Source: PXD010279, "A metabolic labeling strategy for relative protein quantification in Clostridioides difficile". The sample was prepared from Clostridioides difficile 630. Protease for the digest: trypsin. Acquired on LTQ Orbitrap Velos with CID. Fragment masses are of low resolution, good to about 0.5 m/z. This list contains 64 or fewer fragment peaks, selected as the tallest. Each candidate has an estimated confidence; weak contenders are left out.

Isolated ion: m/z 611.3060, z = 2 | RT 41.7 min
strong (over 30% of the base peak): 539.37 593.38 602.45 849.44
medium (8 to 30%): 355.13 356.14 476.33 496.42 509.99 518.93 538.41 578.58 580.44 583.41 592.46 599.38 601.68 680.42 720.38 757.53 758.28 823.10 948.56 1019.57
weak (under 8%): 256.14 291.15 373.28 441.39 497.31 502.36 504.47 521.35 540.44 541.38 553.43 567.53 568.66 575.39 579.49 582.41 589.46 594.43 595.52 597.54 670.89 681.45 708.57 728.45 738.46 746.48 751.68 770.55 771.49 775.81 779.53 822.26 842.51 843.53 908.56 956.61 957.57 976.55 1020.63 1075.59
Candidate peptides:
#1 TTAVEIMN[Deamidated]DVK | strong
Calculated mass: 1220.5959 Da
Precursor mass error: +1.3 ppm
Backbone bonds with an ion: 7 of 10
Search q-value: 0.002
Taxon: Clostridioides difficile
Precursor neutral mass: 1220.597 Da
Interpreted peaks:
256.14	b_3-H2O
355.13	b_4-H2O
373.28	b_4
476.33	y_4
502.36	b_5
602.45	precursor-H2O(2+)
720.38	y_6
728.45	b_7-H2O
746.48	b_7
849.44	y_7
948.56	y_8
976.55	b_9
1019.57	y_9
1020.63	y_9 M+1
1075.59	b_10